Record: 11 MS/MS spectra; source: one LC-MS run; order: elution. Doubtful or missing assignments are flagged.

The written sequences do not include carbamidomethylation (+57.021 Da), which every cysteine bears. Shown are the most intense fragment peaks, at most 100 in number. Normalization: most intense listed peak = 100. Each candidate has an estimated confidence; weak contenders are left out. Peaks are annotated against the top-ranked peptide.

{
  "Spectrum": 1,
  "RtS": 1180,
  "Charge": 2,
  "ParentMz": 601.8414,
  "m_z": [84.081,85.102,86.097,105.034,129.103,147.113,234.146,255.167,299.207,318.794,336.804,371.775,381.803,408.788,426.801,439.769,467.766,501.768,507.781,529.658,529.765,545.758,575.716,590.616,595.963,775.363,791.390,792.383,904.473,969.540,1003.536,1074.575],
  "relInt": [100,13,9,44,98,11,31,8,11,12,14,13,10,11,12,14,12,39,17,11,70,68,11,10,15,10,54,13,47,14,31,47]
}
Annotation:
147.113 → y1
234.146 → y2
791.390 → y7
904.473 → y8
1003.536 → y9
1074.575 → y10
299.207 → b3
969.540 → b9
129.103 → y1-H2O
84.081 → immonium K-NH3
86.097 → immonium L/I
First choice: KAVIVQNTDSK - 99%
Modifications: none; Chemical formula: C51H91N15O18; Matched intensity: 51%; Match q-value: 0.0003

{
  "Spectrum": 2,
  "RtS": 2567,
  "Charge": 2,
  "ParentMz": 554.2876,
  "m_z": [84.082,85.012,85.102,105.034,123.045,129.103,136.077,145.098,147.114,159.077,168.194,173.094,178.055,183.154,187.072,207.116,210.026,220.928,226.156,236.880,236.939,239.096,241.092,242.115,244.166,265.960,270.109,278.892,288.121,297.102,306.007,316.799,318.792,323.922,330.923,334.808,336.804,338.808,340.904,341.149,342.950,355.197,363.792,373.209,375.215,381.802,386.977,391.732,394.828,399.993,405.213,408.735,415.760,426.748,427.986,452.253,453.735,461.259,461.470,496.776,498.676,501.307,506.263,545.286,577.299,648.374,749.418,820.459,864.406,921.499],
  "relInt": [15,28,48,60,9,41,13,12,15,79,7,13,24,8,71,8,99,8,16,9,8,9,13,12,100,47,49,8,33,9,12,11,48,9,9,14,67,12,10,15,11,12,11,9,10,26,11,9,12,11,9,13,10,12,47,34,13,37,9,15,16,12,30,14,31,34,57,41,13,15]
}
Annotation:
147.114 → y1
244.166 → y2
373.209 → y3
501.307 → y4
648.374 → y5
749.418 → y6
375.215 → y6(2+)
820.459 → y7
921.499 → y8
461.259 → y8(2+)
496.776 → y9(2+)
187.072 → b2
288.121 → b3
864.406 → b8
129.103 → y1-H2O
226.156 → y2-H2O
355.197 → y3-H2O
452.253 → y8-H2O(2+)
270.109 → b3-H2O
341.149 → b4-H2O
159.077 → a2
545.286 → precursor-H2O(2+)
405.213 → internal FKE
506.263 → internal TFKE
84.082 → immonium K-NH3
First choice: DATATFKEPK - 99%
Modifications: none; Chemical formula: C49H78N12O17; Matched intensity: 47%; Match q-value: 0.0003

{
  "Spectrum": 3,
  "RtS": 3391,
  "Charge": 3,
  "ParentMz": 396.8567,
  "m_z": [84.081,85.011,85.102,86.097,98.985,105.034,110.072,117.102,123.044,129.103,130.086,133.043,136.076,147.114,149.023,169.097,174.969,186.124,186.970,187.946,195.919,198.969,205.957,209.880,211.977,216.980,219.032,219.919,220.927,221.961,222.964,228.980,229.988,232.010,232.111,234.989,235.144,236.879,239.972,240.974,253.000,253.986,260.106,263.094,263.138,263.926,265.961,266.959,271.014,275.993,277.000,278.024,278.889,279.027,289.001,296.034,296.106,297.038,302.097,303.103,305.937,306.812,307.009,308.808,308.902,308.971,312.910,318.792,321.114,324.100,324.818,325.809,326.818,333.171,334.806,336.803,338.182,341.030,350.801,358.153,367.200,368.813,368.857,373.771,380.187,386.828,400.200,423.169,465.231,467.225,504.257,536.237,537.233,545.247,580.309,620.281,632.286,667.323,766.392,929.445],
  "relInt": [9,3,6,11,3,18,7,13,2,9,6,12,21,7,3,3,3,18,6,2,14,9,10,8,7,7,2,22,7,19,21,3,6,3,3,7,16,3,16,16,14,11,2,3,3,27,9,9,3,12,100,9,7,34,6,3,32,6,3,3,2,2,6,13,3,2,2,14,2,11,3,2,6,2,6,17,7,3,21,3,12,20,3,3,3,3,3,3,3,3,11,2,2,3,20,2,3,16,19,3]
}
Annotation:
147.114 → y1
367.200 → y3
504.257 → y4
667.323 → y5
766.392 → y6
929.445 → y7
465.231 → y7(2+)
545.247 → y8(2+)
260.106 → b2
423.169 → b3
129.103 → y1-H2O
130.086 → y1-NH3
232.111 → a2
84.081 → immonium K-NH3
110.072 → immonium H
133.043 → immonium C(cam)
136.076 → immonium Y
First choice: VCYVYHGYK - 90%
Modifications: only the fixed ones; Chemical formula: C56H77N13O14S; Matched intensity: 16%; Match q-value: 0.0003

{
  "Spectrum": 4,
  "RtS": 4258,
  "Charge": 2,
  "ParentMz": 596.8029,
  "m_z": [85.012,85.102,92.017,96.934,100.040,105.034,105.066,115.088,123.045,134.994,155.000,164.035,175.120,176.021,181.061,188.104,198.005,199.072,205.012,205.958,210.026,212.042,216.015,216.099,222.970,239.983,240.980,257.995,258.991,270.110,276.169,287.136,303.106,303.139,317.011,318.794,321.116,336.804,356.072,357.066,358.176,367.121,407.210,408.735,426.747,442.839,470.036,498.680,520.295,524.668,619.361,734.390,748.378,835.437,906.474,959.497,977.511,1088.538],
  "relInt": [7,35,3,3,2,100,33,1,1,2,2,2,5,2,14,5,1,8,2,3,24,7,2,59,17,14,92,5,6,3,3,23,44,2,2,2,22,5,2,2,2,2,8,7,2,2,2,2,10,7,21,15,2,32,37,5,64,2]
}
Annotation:
175.120 → y1
276.169 → y2
407.210 → y3
520.295 → y4
619.361 → y5
734.390 → y6
835.437 → y7
906.474 → y8
977.511 → y9
216.099 → b2
287.136 → b3
358.176 → b4
959.497 → y9-H2O
1088.538 → y10-NH3
199.072 → b2-NH3
270.110 → b3-NH3
188.104 → a2
First choice: SQAATDVLMTR - 99%
Modifications: none; Chemical formula: C48H85N15O18S; Matched intensity: 38%; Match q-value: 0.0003

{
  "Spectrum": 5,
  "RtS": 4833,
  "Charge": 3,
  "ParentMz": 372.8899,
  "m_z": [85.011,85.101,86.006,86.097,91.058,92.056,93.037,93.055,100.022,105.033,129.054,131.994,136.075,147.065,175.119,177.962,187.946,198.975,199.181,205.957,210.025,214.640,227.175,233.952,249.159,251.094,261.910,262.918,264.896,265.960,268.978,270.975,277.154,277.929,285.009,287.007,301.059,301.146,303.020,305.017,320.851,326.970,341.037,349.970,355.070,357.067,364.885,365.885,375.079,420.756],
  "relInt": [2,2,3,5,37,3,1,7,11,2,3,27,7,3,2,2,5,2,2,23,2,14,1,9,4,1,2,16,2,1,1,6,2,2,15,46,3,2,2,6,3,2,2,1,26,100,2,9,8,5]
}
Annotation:
175.119 → y1
214.640 → y3(2+)
420.756 → y7(2+)
277.154 → b2
249.159 → a2
86.097 → immonium L/I
136.075 → immonium Y
First choice: YLLIADPRR - 75%

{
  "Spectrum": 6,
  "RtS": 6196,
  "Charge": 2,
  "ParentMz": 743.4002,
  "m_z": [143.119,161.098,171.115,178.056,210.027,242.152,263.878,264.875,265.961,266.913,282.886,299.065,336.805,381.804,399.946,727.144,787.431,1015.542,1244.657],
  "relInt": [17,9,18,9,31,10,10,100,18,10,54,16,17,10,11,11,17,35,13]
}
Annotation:
787.431 → y7
1015.542 → y9
1244.657 → y11
171.115 → b2
242.152 → b3
143.119 → a2
First choice: GLATQDINALNLDK - 90%
Modifications: none; Chemical formula: C63H108N18O23; Matched intensity: 26%; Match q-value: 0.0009

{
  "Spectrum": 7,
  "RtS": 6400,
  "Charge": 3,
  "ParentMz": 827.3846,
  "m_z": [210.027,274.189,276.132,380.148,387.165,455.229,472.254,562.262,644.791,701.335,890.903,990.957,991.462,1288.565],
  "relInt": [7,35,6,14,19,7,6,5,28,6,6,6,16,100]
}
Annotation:
274.189 → y2
1288.565 → y11
644.791 → y11(2+)
701.335 → y12(2+)
890.903 → y15(2+)
990.957 → y17(2+)
387.165 → b4
380.148 → internal TDY
First choice: SGNQITVTDYIPCTHESTSDVR - 90%
Modifications: only the fixed ones; Chemical formula: C102H162N30O40S; Matched intensity: 82%; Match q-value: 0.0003

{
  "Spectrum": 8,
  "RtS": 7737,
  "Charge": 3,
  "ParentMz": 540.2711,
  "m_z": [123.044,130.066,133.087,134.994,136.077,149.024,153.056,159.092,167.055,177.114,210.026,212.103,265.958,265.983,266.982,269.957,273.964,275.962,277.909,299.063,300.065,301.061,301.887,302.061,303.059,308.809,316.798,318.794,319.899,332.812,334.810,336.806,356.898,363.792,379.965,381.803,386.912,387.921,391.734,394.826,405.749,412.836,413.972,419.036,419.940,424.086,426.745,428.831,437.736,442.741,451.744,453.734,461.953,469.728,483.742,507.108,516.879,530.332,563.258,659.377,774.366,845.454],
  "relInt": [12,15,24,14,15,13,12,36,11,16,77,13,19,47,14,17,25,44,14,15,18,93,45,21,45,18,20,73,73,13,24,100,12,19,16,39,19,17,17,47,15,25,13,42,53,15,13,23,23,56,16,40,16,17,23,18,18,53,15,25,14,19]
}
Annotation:
530.332 → y4
659.377 → y5
845.454 → y6
563.258 → b4
774.366 → b6
136.077 → immonium Y
159.092 → immonium W
First choice: YRNEPNWEEILR - 90%
Modifications: none; Chemical formula: C72H107N21O22; Matched intensity: 10%; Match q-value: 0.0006

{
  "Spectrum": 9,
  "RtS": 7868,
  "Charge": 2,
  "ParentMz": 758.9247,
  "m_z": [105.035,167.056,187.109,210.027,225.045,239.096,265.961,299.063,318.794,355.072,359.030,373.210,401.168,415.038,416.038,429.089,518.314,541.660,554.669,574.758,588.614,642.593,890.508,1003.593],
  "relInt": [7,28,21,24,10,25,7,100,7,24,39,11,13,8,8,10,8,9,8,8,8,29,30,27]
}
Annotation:
373.210 → y3
890.508 → y8
1003.593 → y9
401.168 → b4
187.109 → a2
First choice: DVEGILGPLHLPEK - 90%
Modifications: none; Chemical formula: C69H113N17O21; Matched intensity: 22%; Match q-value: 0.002

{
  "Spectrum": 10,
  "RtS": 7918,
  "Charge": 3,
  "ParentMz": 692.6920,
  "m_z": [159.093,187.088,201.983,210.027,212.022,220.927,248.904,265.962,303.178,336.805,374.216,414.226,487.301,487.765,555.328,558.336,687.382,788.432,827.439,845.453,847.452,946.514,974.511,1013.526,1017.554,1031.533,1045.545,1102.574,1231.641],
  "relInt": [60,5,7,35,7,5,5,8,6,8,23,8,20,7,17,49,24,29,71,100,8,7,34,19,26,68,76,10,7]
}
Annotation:
303.178 → y2
374.216 → y3
487.301 → y4
558.336 → y5
687.382 → y6
788.432 → y7
845.453 → y8
1031.533 → y9
1102.574 → y10
555.328 → b5
827.439 → b8
414.226 → b8(2+)
974.511 → b9
487.765 → b9(2+)
1045.545 → b10
1231.641 → b11
1013.526 → y9-H2O
946.514 → a9
1017.554 → a10
159.093 → immonium W
First choice: GLRLDTGNFAWGTEAIAQR - 99%
Modifications: none; Chemical formula: C91H142N28O28; Matched intensity: 88%; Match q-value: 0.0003

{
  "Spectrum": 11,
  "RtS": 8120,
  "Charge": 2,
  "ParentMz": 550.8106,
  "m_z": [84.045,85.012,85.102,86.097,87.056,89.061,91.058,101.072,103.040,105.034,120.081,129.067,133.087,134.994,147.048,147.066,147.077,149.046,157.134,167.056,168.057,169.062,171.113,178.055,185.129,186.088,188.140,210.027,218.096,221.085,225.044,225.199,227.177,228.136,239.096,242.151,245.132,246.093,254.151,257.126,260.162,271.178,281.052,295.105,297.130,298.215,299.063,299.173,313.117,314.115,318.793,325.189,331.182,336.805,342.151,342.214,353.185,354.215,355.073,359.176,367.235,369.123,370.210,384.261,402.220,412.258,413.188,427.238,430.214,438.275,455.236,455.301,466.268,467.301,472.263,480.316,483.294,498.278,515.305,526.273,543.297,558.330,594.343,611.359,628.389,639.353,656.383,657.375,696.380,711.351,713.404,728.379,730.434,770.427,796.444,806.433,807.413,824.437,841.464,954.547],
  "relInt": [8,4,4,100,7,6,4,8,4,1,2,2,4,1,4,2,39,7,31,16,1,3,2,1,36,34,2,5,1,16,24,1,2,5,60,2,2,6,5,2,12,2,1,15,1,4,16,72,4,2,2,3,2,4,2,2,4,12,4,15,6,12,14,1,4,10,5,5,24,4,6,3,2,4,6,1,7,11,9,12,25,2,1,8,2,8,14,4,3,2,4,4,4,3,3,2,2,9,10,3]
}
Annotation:
147.077 → y2
260.162 → y3
558.330 → y6
185.129 → b2
299.173 → b3
430.214 → b4
543.297 → b5
656.383 → b6
713.404 → b7
841.464 → b8
954.547 → b9
129.067 → y2-H2O
242.151 → y3-H2O
370.210 → y4-H2O
413.188 → b4-NH3
526.273 → b5-NH3
639.353 → b6-NH3
696.380 → b7-NH3
824.437 → b8-NH3
157.134 → a2
271.178 → a3
402.220 → a4
515.305 → a5
628.389 → a6
171.113 → internal LG
186.088 → internal GQ
218.096 → internal NM-CO
227.177 → internal LL
228.136 → internal LN
245.132 → internal ML
246.093 → internal NM
359.176 → internal LNM
412.258 → internal LLGQ
472.263 → internal LNML
84.045 → immonium Q-NH3
86.097 → immonium L/I
87.056 → immonium N
101.072 → immonium Q
First choice: ALNMLLGQLAG - 99%
Modifications: none; Chemical formula: C48H85N13O14S; Matched intensity: 61%; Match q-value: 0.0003

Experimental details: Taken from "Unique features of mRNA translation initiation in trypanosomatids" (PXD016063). Organisms in this study: Leishmania tarentolae and Trypanosoma cruzi strain CL Brener. The proteins had been digested by trypsin. For these measurements the instrument was Q Exactive.